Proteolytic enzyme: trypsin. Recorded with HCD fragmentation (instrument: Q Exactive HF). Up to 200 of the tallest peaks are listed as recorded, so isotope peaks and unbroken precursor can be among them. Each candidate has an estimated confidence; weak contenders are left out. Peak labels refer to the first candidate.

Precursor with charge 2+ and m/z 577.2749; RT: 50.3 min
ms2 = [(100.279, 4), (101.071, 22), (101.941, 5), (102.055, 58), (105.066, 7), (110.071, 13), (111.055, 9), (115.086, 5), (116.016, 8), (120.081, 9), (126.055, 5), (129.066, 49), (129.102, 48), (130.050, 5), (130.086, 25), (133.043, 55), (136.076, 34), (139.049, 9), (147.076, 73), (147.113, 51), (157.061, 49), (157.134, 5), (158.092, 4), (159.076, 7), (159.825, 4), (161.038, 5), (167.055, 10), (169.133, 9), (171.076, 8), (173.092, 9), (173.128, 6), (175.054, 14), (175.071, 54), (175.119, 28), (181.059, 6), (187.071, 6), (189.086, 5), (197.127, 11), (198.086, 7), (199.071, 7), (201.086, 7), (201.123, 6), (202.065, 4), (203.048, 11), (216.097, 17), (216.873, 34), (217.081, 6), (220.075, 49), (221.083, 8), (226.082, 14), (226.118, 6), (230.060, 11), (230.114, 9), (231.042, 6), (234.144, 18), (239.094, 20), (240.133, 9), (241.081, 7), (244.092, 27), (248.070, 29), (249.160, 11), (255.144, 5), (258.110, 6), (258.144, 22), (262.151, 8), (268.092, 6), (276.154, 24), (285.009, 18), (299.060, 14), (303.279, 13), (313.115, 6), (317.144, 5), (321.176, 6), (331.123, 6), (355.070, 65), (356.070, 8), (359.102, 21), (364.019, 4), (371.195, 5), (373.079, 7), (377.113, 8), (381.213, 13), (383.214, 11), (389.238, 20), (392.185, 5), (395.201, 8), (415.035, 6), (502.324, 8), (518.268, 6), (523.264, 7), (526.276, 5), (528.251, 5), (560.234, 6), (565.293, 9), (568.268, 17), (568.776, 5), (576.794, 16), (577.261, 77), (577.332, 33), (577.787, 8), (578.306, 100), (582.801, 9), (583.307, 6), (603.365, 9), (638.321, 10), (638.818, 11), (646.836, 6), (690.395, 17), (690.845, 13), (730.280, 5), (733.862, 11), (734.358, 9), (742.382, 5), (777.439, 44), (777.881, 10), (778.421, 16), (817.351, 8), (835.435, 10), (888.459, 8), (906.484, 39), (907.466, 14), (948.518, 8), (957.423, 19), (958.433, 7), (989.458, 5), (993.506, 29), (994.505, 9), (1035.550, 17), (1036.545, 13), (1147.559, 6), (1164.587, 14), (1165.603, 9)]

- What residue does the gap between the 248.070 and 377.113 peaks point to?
  Taking the difference yields 129.043, in agreement with glutamate (E), residue mass 129.043.

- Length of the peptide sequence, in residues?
  10 residues in total.

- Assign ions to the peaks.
    147.113 y1 +K
  276.154 y2 +E
  389.238 y3 +L
  502.324 y4 +L
  603.365 y5 +T
  690.395 y6 +S
  777.439 y7 +S
  906.484 y8 +E
  993.506 y9 +S
  248.070 b2 +C(+57.02)S
  377.113 b3 +E
  129.102 y1-H2O
  130.086 y1-NH3
  258.144 y2-H2O
  888.459 y8-H2O
  230.060 b2-H2O
  359.102 b3-H2O
  133.043 a1
  220.075 a2
  568.268 prec-H2O(2+)
  102.055 imm. E
  994.505 y9 13C

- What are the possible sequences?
  C(+57.02)SESSTLLEK [near certain]
Apparently also in the isolation window: DAGM(+15.99)QLQGYR, charge 2, m/z 577.77; its peaks: y1 175.119, b2 187.071, b3 244.092, y3 395.201, y4 523.264, b8 817.351